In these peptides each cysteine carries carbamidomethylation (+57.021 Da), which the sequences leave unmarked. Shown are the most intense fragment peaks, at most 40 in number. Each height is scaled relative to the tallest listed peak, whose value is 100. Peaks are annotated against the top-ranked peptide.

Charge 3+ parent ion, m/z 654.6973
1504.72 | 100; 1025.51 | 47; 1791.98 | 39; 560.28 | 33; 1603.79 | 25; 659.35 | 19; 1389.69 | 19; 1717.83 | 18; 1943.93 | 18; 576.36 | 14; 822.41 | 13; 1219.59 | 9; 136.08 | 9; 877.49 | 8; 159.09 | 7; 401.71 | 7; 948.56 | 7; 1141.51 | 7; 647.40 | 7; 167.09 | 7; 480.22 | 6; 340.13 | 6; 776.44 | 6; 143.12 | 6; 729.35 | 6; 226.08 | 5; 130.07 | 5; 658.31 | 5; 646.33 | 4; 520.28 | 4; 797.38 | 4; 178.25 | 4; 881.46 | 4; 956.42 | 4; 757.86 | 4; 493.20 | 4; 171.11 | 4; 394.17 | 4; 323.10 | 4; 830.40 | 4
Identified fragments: 576.36 y5, 647.40 y6, 776.44 y7, 877.49 y8, 1791.98 y16, 171.11 b2, 143.12 a2
Proposed peptide: VAPEEHPVLLTEAPLNPK[+8.0142]
Conf.: favoured, 70%
Neutral mass: 1961.070 Da

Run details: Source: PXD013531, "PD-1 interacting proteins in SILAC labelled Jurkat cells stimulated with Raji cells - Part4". Taxon: Homo sapiens. Sample details: strain: Jurkat T cells with heavy-labelled Raji B cells; material: PD-1-OST affinity-purified complexes from cell lysate; extract: Strep-Tactin affinity purification. Proteolytic enzyme: trypsin. The measurements were made on Orbitrap Fusion Lumos. Multiply charged fragments may be listed at their singly charged m/z, since the data were charge-deconvoluted.